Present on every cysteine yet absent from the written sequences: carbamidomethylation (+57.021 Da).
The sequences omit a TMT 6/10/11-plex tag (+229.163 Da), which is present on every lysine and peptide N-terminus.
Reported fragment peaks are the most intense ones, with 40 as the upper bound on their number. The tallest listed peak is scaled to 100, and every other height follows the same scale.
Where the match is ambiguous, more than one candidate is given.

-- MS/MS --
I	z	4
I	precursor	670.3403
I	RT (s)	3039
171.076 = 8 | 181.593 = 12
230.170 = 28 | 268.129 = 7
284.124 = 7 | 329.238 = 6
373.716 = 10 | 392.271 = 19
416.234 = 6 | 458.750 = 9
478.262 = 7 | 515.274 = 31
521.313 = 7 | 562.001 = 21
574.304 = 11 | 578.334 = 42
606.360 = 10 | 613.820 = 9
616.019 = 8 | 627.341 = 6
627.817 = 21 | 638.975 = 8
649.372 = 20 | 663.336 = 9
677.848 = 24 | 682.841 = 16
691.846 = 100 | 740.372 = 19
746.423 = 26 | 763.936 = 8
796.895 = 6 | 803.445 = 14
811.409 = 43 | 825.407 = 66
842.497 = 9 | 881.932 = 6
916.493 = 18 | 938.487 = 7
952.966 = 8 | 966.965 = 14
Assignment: unassigned
Precursor neutral mass: 2677.332 Da

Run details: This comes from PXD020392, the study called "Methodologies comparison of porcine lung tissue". organism=Sus scrofa domesticus. Sample conditions: material: lung tissue; tmt mix: control and hydrogen sulfide inhalation lung samples; fraction: fraction 4. Protease for the digest: trypsin. Acquired on Orbitrap Fusion Lumos with HCD.